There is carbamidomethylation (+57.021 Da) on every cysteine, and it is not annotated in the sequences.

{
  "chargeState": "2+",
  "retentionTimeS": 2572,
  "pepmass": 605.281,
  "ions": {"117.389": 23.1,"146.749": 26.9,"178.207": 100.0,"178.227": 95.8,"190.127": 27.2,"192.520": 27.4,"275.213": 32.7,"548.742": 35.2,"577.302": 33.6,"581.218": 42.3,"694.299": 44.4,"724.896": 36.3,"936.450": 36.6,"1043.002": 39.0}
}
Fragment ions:
581.218  y4
694.299  y5
936.450  y6
548.742  y7(2+)
Possible sequences:
  LCK(+114.04)ICMDR, confident, 99%
Modified residues: a diglycine remnant of ubiquitin on K3
Chemical formula: C47H84N16O15S3
Intensity explained: 26%
Bond coverage: 4 of 7

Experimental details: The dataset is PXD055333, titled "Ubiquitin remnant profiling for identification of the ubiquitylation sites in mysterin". Species sampled: Homo sapiens. Experimental condition: strain: HEK293T; material: cells; extract: K-ε-GG ubiquitin remnant peptide enrichment. The sample was digested using trypsin. Tandem mass spectra were obtained on Orbitrap Fusion Lumos by means of HCD fragmentation.